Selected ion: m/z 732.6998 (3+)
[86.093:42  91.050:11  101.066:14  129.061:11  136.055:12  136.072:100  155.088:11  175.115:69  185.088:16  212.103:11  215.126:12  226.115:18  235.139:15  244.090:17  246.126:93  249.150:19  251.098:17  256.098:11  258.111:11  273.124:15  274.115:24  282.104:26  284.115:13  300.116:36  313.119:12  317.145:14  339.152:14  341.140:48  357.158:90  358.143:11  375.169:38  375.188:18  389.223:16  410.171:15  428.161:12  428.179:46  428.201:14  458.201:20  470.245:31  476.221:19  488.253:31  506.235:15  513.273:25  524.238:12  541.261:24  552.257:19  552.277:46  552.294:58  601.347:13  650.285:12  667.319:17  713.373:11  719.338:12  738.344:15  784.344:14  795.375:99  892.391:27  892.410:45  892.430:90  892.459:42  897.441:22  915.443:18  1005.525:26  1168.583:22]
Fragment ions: 552.277 (y4), 738.344 (y6), 795.375 (y7), 892.410 (y8), 1168.583 (y10), 375.169 (b3), 488.253 (b4), 273.124 (y2-NH3), 650.285 (y5-NH3), 357.158 (b3-H2O), 470.245 (b4-H2O), 246.126 (a2), 300.116 (PSD internal), 428.179 (PSDQ internal), 541.261 (PSDQL internal)
Call: C[+57.0215]ITIPSDQLYLPGADYVDR - fairly high, 90%
Formula: C97H150N24O32S | Share of listed intensity explained: 37% | Backbone bonds with an ion: 7 of 18 | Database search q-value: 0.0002 | Measured neutral mass: 2195.078 Da | Stretches of unproven order: C1-T3, P5-L9, Y10-L11, A14-D15, Y16-R19

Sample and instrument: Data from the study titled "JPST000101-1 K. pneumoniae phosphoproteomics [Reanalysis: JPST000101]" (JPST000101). Sampled organism(s): Klebsiella pneumoniae. Digest: trypsin. MS instrument: TripleTOF 5600.